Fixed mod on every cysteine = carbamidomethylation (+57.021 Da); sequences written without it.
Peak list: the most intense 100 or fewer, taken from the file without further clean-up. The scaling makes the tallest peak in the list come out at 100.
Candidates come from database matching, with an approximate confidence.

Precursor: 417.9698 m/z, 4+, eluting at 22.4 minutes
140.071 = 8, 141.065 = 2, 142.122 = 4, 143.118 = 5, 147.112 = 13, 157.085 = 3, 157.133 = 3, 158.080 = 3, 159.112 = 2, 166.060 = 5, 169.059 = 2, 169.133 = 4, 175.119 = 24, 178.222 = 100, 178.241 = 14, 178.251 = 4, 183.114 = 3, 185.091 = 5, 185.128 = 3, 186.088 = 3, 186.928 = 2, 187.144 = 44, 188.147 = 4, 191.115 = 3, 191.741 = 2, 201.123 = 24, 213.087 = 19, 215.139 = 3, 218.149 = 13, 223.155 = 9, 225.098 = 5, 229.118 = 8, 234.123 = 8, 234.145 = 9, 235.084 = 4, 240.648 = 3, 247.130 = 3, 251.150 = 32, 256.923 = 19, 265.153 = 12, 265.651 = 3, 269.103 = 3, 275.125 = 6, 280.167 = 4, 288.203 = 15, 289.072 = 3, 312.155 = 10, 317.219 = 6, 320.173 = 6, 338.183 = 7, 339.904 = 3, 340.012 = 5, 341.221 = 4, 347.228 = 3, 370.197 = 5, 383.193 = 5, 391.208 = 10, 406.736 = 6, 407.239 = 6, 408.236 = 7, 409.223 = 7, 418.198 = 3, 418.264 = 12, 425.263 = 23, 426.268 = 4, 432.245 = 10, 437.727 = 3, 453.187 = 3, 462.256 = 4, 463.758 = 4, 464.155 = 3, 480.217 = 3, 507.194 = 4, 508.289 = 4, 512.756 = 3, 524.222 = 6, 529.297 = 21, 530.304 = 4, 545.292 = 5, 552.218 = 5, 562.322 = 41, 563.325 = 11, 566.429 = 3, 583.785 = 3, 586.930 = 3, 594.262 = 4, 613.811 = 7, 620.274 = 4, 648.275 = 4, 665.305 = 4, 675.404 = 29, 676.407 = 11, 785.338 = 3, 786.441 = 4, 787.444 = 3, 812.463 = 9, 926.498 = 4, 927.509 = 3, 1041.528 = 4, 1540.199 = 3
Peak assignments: 175.119 y1; 201.123 a2; 229.118 b2; 288.203 y2; 312.155 b3-18; 406.736 y6^2; 407.239 y6^2+i; 408.236 y3-17; 425.263 y3; 426.268 y3+i; 463.758 y7^2; 480.217 internal-DNHL; 512.756 y8-17^2; 545.292 y4-17; 562.322 y4; 563.325 y4+i; 613.811 y10^2; 675.404 y5; 676.407 y5+i; 812.463 y6; 926.498 y7; 927.509 y7+i; 1041.528 y8
Likeliest peptide: VETIANDNHLHHLR - 99%
Calculated mass: 1667.8492 Da
Backbone bonds with an ion: 10 of 13
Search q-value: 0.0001
Neutral mass: 1667.850 Da

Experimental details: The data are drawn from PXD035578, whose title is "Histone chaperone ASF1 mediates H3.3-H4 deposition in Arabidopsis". The sample material stems from Arabidopsis thaliana. Recorded for this sample: strain: Col-0; method: IP-MS, 140 min gradient, Orbitrap. The protease here was trypsin. Acquired with HCD fragmentation.